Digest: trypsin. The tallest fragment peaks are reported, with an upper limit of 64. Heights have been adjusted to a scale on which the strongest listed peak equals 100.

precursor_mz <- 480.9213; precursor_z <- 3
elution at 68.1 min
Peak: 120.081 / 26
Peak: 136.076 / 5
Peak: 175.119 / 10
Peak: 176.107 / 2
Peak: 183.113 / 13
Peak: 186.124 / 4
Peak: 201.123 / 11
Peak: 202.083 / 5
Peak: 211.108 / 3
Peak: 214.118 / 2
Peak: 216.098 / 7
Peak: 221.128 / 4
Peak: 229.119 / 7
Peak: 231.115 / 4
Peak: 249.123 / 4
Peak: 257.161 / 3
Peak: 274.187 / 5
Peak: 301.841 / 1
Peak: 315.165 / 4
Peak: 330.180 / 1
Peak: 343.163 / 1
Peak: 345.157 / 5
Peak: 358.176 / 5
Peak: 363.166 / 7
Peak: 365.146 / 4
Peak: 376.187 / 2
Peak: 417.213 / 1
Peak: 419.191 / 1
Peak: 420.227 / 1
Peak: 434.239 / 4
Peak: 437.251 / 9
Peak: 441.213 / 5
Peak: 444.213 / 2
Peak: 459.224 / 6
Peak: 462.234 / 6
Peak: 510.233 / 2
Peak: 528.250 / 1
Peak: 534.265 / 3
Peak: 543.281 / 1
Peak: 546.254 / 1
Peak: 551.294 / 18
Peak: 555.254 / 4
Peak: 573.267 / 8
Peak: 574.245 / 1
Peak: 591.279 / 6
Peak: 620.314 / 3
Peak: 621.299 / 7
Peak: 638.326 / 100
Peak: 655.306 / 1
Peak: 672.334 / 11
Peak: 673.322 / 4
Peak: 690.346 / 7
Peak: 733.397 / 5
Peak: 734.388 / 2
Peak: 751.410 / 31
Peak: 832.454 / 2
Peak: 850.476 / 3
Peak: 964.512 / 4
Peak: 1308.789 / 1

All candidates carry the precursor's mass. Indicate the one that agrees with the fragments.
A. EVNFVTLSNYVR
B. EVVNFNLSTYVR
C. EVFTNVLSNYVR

Answer C: EVFTNVLSNYVR. How many b and y ions does each candidate match? 9 for A, 4 for B and 12 for C.

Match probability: 0.99
Peak annotations:
ion	m/z
Imm-F	120.081
Imm-Y	136.076
y1	175.119
int(NV-CO)	186.124
a2	201.123
int(SN)	202.083
b2-H2O	211.108
int(NV)	214.118
int(TN)	216.098
int(FT-CO)	221.128
b2	229.119
int(FT-H2O)	231.115
int(FT)	249.123
y2-NH3	257.161
y2	274.187
int(TNV)	315.165
int(FTN-H2O)	345.157
b3-H2O	358.176
int(FTN)	363.166
int(SNY)	365.146
b3	376.187
y3-NH3	420.227
y3	437.251
b4-H2O	459.224
int(VFTN)	462.234
y4-NH3	534.265
y4	551.294
b5-H2O	573.267
b5	591.279
y5-H2O	620.314
y5-NH3	621.299
y5	638.326
b6-H2O	672.334
b6-NH3	673.322
b6	690.346
y6-H2O	733.397
y6-NH3	734.388
y6	751.410
y7	850.476
y8	964.512